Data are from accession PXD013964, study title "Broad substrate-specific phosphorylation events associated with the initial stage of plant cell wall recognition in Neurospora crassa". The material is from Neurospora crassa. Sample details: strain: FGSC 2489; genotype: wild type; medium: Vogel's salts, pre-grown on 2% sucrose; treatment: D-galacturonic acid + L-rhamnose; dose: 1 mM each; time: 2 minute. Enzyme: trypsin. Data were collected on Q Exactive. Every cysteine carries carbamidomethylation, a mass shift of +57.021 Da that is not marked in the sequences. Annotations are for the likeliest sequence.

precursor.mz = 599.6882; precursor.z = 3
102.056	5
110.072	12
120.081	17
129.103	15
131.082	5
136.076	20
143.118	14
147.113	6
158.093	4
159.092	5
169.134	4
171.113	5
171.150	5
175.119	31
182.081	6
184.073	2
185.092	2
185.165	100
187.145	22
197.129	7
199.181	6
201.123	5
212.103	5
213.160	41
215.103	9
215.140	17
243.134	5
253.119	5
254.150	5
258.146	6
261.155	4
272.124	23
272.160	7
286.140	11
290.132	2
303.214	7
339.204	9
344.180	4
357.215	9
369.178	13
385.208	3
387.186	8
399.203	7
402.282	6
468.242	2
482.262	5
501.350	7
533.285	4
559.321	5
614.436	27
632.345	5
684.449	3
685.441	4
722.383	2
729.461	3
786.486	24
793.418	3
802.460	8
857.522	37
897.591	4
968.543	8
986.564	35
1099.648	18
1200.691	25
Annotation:
  175.12 y1 +R
  303.21 y2 +K
  402.28 y3 +V
  501.35 y4 +V
  614.44 y5 +L
  729.46 y6 +D
  786.49 y7 +G
  857.52 y8 +A
  986.56 y9 +E
  1099.65 y10 +L
  1200.69 y11 +T
  213.16 b2 +LV
  158.09 y1-NH3
  185.17 a2
  143.12 internal-GI-CO
  171.11 internal-GI
  187.15 internal-IT-CO
  197.13 internal-IT-H2O
  215.10 internal-VD
  215.14 internal-IT
  243.13 internal-LE
  254.15 internal-GIT-H2O
  272.12 internal-VDG
  272.16 internal-GIT
  286.14 internal-DGI
  344.18 internal-TLE
  385.21 internal-VDGI
  387.19 internal-DGIT
  102.06 Imm-E
Best match: LVVDGITLEAGDLVVKR
P(correct): 0.99
Lower-ranked matches: none found
Monoisotopic mass: 1796.0407 Da
Cleavages seen: 12 of 16
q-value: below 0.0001
Precursor neutral mass: 1796.043 Da
Residues the ladder does not order: L1-V2, V3-I6